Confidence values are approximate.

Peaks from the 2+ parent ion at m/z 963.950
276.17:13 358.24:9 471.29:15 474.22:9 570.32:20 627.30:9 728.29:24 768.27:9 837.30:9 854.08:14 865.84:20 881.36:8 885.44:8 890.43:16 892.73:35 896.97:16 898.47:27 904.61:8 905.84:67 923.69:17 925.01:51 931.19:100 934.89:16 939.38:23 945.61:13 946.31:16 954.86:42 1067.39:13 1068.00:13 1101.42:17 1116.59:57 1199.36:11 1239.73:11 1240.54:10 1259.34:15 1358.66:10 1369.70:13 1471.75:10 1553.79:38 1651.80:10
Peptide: (tmt)-QIVGTPVNSEDS(ph)DTR, favoured; alternatively (tmt)-QIVGTPVNS(ph)EDSDTR, outside chance
Localization is not certain.
Organism: Homo sapiens; Neutral mass: 1925.885 Da
Matched peaks (best match): precursor-H2O++ = 954.86 | b13-H3PO4 = 1553.79 | b5 = 728.29 | b3 = 570.32 | y10-H3PO4 = 1101.42 | b2 = 471.29 | b11 = 1369.70 | y2 = 276.17 | y10 = 1199.36 | y13-H3PO4 = 1358.66 | y14-H3PO4 = 1471.75 | b13 = 1651.80 | b1 = 358.24 | b4 = 627.30

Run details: Sample from Homo sapiens. Nuclear/cytosolic fractionation; LysC/trypsin digestion, TMT labelling and pooling, Fe-NTA phosphopeptide enrichment, high-pH reversed-phase fractionation (6 fractions); nanoLC on Accucore150 C18, Orbitrap Fusion Lumos, SPS-MS3 TMT. Recorded for this sample: strain: HEK293T; material: cells; extract: phosphopeptide enrichment (Fe-NTA); fraction: 3. Digestion of the proteins employed trypsin. The mass spectrometer used was Orbitrap Fusion Lumos, with CID as the fragmentation method. Fragment m/z values are accurate only to about 0.5.